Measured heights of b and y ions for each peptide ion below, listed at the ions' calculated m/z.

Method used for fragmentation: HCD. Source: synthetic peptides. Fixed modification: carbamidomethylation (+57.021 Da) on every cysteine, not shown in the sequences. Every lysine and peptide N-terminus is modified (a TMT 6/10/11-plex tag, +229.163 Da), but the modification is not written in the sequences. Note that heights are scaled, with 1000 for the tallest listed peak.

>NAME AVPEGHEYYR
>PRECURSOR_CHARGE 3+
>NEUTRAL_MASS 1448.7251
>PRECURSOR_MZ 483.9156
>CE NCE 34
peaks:
175.119	270 [y1+]
301.207	290 [b1+]
338.182	80 [y2+]
384.177	360 [y5++]
400.276	1000 [b2+]
410.729	220 [b6++]
412.688	300 [y6++]
475.251	210 [b7++]
501.246	430 [y3+]
525.736	110 [y8++]
556.782	50 [b8++]
626.371	340 [b4+]
630.288	880 [y4+]
683.393	540 [b5+]
767.347	110 [y5+]
824.369	160 [y6+]
953.411	60 [y7+]
1050.464	50 [y8+]
$$$$

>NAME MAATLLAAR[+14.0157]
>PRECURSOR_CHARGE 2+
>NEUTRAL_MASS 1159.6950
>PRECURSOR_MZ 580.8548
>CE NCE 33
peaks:
189.135	1000 [y1+]
260.172	50 [y2+]
331.209	80 [y3+]
361.211	530 [b1+]
432.248	250 [b2+]
444.293	70 [y4+]
503.285	220 [b3+]
557.377	90 [y5+]
604.333	290 [b4+]
658.425	160 [y6+]
717.417	660 [b5+]
729.462	260 [y7+]
800.499	630 [y8+]
830.501	420 [b6+]
901.538	430 [b7+]
972.575	350 [b8+]
$$$$

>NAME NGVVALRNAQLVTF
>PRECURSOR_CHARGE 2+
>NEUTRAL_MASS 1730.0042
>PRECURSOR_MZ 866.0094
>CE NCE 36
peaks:
166.086	114 [y1+]
267.134	257 [y2+]
344.213	200 [b1+]
401.235	229 [b2+]
470.301	171 [b7++]
500.303	343 [b3+]
527.322	57 [b8++]
562.841	86 [b9++]
599.371	286 [b4+]
626.870	1000 [b10++]
670.409	314 [b5+]
683.412	1000 [b11++]
732.946	829 [b12++]
783.470	457 [b13++]
948.526	57 [y8+]
1132.647	114 [y10+]
1231.716	171 [y11+]
1252.732	114 [b10+]
1387.806	143 [y13+]
$$$$

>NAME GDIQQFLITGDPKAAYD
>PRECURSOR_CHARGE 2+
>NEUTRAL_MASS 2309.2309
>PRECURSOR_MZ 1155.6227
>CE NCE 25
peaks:
402.219	100 [b2+]
515.303	40 [b3+]
643.361	70 [b4+]
771.420	60 [b5+]
893.493	1000 [y6+]
918.488	90 [b6+]
936.535	90 [b13++]
972.054	90 [b14++]
1007.572	190 [b15++]
1008.520	30 [y7+]
1031.572	120 [b7+]
1065.541	80 [y8+]
1089.104	220 [b16++]
1144.656	180 [b8+]
1166.589	160 [y9+]
1245.704	80 [b9+]
1279.673	70 [y10+]
1302.725	20 [b10+]
1392.757	40 [y11+]
1417.752	530 [b11+]
1539.826	30 [y12+]
1909.027	10 [y15+]
$$$$

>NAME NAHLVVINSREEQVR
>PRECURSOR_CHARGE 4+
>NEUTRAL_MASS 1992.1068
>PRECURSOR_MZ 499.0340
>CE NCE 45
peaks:
175.119	260 [y1+]
274.187	30 [y2+]
276.658	290 [b3++]
333.200	100 [b4++]
344.213	630 [b1+]
382.734	40 [b5++]
402.246	70 [y3+]
415.250	1000 [b2+]
432.269	10 [b6++]
452.236	20 [y7++]
509.257	30 [y8++]
531.289	70 [y4+]
552.309	420 [b3+]
565.799	60 [y9++]
615.333	130 [y10++]
660.331	100 [y5+]
664.868	110 [y11++]
721.410	40 [y12++]
$$$$

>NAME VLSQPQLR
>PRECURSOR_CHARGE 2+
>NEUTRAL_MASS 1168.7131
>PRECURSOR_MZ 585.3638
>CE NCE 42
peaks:
175.119	880 [y1+]
288.203	130 [y2+]
321.190	30 [y5++]
329.239	700 [b1+]
416.262	30 [y3+]
442.323	520 [b2+]
513.314	420 [y4+]
529.355	610 [b3+]
641.373	90 [y5+]
657.413	1000 [b4+]
728.405	300 [y6+]
754.466	30 [b5+]
841.489	540 [y7+]
882.525	150 [b6+]
$$$$